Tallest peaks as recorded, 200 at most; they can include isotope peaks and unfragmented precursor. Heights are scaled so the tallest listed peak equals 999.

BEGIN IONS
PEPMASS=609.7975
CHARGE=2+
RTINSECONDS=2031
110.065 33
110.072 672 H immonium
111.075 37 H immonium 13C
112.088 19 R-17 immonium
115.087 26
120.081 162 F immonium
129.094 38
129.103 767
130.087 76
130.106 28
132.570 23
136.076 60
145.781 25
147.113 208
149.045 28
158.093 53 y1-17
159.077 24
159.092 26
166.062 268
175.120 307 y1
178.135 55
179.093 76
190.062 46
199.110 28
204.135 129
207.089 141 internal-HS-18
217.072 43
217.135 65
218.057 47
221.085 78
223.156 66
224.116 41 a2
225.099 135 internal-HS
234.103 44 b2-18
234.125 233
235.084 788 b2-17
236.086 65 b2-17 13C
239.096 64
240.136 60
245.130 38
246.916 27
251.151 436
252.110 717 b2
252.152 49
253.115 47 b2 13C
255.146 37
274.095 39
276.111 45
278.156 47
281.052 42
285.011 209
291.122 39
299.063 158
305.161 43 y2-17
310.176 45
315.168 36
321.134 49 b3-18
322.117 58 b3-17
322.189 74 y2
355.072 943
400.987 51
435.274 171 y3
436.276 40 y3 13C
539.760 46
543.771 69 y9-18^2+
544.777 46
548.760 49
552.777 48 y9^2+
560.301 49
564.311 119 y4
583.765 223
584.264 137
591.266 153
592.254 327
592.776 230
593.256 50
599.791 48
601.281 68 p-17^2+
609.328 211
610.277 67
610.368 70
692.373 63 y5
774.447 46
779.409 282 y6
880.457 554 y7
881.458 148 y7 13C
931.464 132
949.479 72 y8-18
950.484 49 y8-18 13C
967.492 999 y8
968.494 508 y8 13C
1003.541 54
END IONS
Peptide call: NHSTSQEIFR
Confidence in the match: 99%
Chemical formula: C51H79N17O18
Precursor error: +1.3 ppm
Bonds covered: 9 of 9
Observed mass: 1217.580 Da
Order taken from the database: none

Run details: Origin (species): Homo sapiens. Fragmentation was carried out by HCD.